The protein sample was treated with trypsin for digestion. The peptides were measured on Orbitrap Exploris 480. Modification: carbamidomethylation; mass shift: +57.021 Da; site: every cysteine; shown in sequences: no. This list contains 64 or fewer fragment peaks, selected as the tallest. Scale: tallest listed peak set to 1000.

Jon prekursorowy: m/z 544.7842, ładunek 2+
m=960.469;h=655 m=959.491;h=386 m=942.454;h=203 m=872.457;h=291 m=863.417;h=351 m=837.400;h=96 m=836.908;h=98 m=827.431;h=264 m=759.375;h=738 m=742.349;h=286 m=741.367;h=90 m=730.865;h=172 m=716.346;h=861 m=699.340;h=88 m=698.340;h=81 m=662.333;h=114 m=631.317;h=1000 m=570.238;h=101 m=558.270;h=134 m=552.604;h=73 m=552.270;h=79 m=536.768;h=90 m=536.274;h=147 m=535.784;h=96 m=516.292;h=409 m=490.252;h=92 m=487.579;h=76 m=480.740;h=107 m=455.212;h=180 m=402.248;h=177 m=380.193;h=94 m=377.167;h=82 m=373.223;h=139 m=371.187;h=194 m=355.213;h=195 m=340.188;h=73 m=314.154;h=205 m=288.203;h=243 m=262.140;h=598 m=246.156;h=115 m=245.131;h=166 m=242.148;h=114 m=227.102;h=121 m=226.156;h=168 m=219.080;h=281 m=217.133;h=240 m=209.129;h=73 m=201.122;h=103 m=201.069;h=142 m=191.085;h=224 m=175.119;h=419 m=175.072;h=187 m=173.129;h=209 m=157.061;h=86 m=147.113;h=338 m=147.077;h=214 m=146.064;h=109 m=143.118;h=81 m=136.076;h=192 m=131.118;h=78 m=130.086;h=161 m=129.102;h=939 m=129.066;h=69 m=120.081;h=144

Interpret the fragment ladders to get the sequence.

The precursor's neutral mass is 1087.554 Da, given m/z 544.7842 and charge 2+.

y ladder, read from the C-terminal end, beginning with water plus a proton (19.018):
y1 147.113: +128.095 = K
y2 262.140: +115.027 = D
y3 377.167: +115.027 = D
y4 490.252: +113.085 = L/I
y6 716.346: +226.094 = a gap that may be E + P (this step gives no order)
y7 863.417: +147.071 = F
y8 960.469: +97.052 = P
Remainder from the last y ion to MH+: 128.09 = K

b series (read from the N-terminus; start 1.007, a proton):
b2 226.156: +225.149 = a gap that may be K + P (this step gives no order)
b3 373.223: +147.067 = F
b? 827.431: +454.208 = a stretch that the mass alone does not identify
b? 942.454: +115.023 = D
Step from the last b ion to MH+ less water: 128.10 = K

That gives KPF(226.094 Da)LDDK; these steps do not settle the rest. Any L could be I.

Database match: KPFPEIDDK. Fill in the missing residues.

PE accounts for the 226.094 gap (calc. 226.095).
Calculated mass 1087.555 Da; observed 1087.554 Da.

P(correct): 99%
Fragment assignments: {"120.081": "imm(F)", "129.102": "y1-H2O", "130.086": "y1-NH3", "147.113": "y1", "209.129": "b2-NH3", "226.156": "b2", "262.140": "y2", "340.188": "int PEI", "355.213": "b3-H2O", "373.223": "b3", "377.167": "y3", "455.212": "int PEID", "480.740": "y8 2+", "490.252": "y4", "535.784": "prec-H2O 2+", "536.274": "prec-NH3 2+", "570.238": "int PEIDD", "698.340": "y6-H2O", "699.340": "int PFPEID", "716.346": "y6", "827.431": "b7", "863.417": "y7", "942.454": "b8", "960.469": "y8"}